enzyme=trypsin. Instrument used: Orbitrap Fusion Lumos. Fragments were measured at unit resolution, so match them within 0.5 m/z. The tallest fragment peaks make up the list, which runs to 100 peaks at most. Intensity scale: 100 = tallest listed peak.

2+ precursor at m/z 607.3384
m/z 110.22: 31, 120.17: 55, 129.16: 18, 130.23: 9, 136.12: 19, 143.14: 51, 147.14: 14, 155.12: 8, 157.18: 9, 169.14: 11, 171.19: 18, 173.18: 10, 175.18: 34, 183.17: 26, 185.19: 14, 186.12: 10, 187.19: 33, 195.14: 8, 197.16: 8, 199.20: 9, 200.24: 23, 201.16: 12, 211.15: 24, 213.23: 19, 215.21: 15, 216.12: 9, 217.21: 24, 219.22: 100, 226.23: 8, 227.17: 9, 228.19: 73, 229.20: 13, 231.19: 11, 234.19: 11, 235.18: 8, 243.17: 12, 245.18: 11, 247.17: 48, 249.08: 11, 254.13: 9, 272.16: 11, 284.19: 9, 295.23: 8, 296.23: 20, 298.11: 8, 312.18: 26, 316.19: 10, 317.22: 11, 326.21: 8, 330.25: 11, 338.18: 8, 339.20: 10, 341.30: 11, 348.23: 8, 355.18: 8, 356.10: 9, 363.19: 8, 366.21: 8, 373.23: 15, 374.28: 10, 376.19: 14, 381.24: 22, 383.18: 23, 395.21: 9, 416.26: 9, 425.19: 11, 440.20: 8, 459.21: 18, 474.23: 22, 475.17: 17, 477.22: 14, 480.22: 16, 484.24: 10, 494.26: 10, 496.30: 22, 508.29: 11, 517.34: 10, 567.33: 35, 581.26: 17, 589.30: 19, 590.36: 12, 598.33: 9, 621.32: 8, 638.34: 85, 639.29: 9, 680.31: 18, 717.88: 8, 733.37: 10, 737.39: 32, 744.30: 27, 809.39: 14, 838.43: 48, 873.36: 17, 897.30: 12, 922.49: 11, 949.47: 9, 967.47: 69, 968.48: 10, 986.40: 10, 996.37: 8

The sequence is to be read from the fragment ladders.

Precursor: m/z 607.3384; charge: 2+; neutral mass: 1212.662 Da.

y-ion ladder, read starting at the C-terminus, from H2O plus a proton (19.018):
y1 175.18: +156.16 = R
y2 312.18: +137.00 = H
y3 383.18: +71.00 = A
y4 496.30: +113.12 = L/I
y5 567.33: +71.03 = A
y6 638.34: +71.01 = A
y7 737.39: +99.05 = V
y8 838.43: +101.04 = T
y9 967.47: +129.04 = E
Delta (MH+ - last y): 246.20 = a mass that would fit D + M, or F + V, or M(+15.99) + V

b ions, from the N-terminus, starting at a proton (1.007):
b2 247.17: +246.16 = a mass that would fit D + M, or F + V, or M(+15.99) + V
b3 376.19: +129.02 = E
b4 477.22: +101.03 = T

So far the sequence reads [246.16 Da]ETVAALAHR, with masses in place of the unread parts. Any L could be I.

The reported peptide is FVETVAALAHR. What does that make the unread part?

The gap of 246.16 is FV, calculated 246.137.
Total: 1212.662 Da calculated, 1212.662 Da from the precursor.

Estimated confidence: confident, 99%
Labelled peaks: 175.18 (y1), 312.18 (y2), 383.18 (y3), 496.30 (y4), 567.33 (y5), 284.19 (y5++), 638.34 (y6), 737.39 (y7), 838.43 (y8), 967.47 (y9), 484.24 (y9++), 247.17 (b2), 376.19 (b3), 477.22 (b4), 295.23 (y2-NH3), 366.21 (y3-NH3), 621.32 (y6-NH3), 949.47 (y9-H2O), 459.21 (b4-H2O), 219.22 (a2), 348.23 (a3), 598.33 (precursor-H2O++), 110.22 (imm. H), 639.29 (y6 isotope), 968.48 (y9 isotope)